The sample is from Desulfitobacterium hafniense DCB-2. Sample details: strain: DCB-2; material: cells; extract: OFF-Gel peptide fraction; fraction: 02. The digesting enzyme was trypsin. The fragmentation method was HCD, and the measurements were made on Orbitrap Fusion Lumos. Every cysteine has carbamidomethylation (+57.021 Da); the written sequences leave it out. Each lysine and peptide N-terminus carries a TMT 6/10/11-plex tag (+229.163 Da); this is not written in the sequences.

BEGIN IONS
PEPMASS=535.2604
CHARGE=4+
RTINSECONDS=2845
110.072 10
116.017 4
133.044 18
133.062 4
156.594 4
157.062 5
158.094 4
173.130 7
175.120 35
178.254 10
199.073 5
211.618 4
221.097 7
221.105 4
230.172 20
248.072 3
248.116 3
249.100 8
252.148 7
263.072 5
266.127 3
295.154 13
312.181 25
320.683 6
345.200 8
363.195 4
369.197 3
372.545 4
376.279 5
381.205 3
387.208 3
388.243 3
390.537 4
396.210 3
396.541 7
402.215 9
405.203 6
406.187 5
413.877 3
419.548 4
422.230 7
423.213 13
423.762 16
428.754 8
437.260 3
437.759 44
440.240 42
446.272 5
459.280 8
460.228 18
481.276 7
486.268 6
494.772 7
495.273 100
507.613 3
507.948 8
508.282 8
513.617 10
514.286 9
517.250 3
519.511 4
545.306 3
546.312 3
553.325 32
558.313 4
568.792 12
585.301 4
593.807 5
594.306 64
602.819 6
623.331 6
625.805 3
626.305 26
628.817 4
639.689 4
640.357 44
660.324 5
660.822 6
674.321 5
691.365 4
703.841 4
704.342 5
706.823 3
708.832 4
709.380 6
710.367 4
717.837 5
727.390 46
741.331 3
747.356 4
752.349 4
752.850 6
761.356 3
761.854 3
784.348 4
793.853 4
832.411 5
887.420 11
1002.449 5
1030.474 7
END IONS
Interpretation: DDGKDM(+15.99)DCSSLQHR - 0.99
Calculated mass: 2136.9934 Da
Matched intensity: 60%
Protein match: ABC transporter related (Dhaf_0341, B8G1N5)
Species: Desulfitobacterium hafniense
Precursor neutral mass: 2137.012 Da
Residues whose order the peaks leave open: none
Peak identities: b5^2+ (495.27), y6 (727.39), y5 (640.36), b4^2+ (437.76), y3 (440.24), y1 (175.12), y4 (553.33), b7^2+ (626.31), y2 (312.18), tag ion (230.17), imm C(cam) (133.04), b2 (460.23), y3-17 (423.21), y2-17 (295.15), b6^2+ (568.79), y7 (887.42), imm H (110.07), b1 (345.20), b4-18^2+ (428.75), y3-18 (422.23), y5-17 (623.33), b5-18^2+ (486.27), y6-18 (709.38), y5^2+ (320.68), int DM(+15.99) (263.07), y8 (1002.45), y6-17 (710.37), b10-18^2+ (784.35), y1-17 (158.09), y2^2+ (156.59), b3 (517.25), int QH (266.13), int CS (248.07), b9-17^2+ (741.33)